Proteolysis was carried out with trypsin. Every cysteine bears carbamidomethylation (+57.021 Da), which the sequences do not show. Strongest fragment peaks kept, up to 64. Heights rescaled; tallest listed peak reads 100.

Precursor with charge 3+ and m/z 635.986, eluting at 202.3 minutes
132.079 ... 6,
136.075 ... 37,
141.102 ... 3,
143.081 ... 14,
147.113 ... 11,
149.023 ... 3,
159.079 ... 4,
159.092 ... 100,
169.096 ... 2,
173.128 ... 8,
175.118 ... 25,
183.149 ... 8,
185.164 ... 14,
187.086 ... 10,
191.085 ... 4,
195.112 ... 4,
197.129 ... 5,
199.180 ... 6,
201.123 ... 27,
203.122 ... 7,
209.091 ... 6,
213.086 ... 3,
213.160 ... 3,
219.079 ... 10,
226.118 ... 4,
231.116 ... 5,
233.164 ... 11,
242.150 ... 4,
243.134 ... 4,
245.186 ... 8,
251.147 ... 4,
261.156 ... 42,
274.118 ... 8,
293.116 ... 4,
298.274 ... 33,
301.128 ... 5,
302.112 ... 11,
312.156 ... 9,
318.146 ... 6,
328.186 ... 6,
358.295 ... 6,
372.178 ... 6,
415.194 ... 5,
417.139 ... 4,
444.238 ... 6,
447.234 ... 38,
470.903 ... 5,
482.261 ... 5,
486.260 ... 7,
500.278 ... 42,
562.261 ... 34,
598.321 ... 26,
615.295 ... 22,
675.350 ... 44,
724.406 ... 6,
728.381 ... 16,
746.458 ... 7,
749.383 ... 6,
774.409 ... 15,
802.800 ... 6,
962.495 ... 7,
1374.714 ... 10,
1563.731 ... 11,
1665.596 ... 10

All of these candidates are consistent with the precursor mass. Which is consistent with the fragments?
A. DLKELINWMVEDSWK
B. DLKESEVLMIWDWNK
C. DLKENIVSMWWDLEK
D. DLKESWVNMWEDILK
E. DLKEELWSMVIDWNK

Option E: DLKEELWSMVIDWNK.

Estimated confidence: almost certain, 99%
Explained peaks:
ion	m/z
y(1)	147.113
imm W	159.092
VI-CO internal	185.164
SM-CO internal	191.085
a(2)	201.123
MV-CO internal	203.122
VI internal	213.160
SM internal	219.079
MV internal	231.116
EL internal	243.134
y(2)	261.156
WS internal	274.118
WN internal	301.128
DW internal	302.112
SMV internal	318.146
VID internal	328.186
EEL internal	372.178
IDW internal	415.194
y(3)	447.234
b(4)	486.260
y(4)	562.261
b(5)	615.295
y(5)	675.350
b(6)	728.381
y(6)	774.409